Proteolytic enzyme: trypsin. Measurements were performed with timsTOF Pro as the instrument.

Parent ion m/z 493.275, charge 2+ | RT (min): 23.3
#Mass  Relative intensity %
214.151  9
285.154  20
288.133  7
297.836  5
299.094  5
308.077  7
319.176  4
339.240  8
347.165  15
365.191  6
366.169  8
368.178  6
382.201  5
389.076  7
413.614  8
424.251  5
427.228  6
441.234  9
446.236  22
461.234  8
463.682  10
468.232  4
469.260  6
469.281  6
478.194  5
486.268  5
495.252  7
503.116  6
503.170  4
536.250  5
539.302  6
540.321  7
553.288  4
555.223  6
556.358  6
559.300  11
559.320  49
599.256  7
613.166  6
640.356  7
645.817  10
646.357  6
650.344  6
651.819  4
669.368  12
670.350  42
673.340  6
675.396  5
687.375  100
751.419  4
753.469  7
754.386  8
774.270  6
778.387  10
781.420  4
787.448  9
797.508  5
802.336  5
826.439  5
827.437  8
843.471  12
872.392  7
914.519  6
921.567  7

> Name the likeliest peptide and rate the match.
AAGVQLVDGR (confidence 0.99)

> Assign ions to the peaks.
| m/z | ion |
|---|---|
| 285.154 | GVQ internal |
| 347.165 | y3 |
| 427.228 | b5 |
| 446.236 | y4 |
| 540.321 | b6 |
| 559.320 | y5 |
| 669.368 | y6-H2O |
| 670.350 | y6-NH3 |
| 687.375 | y6 |
| 826.439 | y8-NH3 |
| 843.471 | y8 |
| 914.519 | y9 |

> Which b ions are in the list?
b5 and b6.

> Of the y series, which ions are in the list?
y3, y4, y5, y6, y8 and y9.

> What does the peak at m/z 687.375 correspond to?
The peak at m/z 687.375 is assigned to y6, which represents the last 6 residues (QLVDGR), charge 1+.

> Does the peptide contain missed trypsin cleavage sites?
It has none.